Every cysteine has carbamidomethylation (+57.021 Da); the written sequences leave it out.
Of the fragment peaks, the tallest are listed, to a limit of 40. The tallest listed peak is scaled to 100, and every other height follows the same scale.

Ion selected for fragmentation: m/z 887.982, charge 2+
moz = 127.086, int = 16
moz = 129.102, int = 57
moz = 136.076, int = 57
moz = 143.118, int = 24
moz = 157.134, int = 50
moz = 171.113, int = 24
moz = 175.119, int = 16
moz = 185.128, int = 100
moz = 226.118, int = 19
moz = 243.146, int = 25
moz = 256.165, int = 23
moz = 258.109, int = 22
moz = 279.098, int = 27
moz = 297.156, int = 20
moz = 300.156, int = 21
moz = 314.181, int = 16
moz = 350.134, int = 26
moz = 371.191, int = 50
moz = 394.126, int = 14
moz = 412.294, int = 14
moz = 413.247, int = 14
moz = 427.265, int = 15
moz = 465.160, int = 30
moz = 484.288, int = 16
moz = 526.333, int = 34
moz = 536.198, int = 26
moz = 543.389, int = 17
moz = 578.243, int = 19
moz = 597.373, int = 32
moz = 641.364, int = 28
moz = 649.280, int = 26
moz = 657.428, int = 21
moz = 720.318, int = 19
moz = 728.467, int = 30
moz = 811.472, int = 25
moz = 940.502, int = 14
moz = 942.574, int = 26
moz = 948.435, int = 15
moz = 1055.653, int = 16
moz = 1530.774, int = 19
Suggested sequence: LAADYDALDVANKIGII, probability 0.99
Mods: none; Molecular formula: C80H131N19O26; Bonds covered: 11 of 16; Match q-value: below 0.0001; Protein: Large ribosomal subunit protein uL23 N-terminal domain-containing protein (DPMN_178957, A0A9D4EG16); Position in protein: 154-170; Stretches of unproven order: L1-A2, Y5-D6, K13-G15
Peak annotations: 543.389 (y5), 657.428 (y6), 728.467 (y7), 942.574 (y9), 1055.653 (y10), 185.128 (b2), 256.165 (b3), 371.191 (b4), 649.280 (b6), 720.318 (b7), 948.435 (b9), 1530.774 (b15), 157.134 (a2), 143.118 (VA-28 internal), 171.113 (VA internal), 243.146 (NK internal), 258.109 (AAD internal), 279.098 (DY internal), 300.156 (DAL internal), 314.181 (ANK internal), 350.134 (ADY internal), 394.126 (DYD internal), 412.294 (KIGI internal), 413.247 (VANK internal), 427.265 (ANKI internal), 465.160 (ADYD internal), 136.076 (immonium Y)

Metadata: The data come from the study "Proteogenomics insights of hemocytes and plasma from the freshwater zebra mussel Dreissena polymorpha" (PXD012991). Organism: Dreissena polymorpha. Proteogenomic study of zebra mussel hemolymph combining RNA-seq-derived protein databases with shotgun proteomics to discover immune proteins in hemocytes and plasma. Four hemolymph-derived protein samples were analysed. Digestion protease: trypsin. Data acquired on Q Exactive.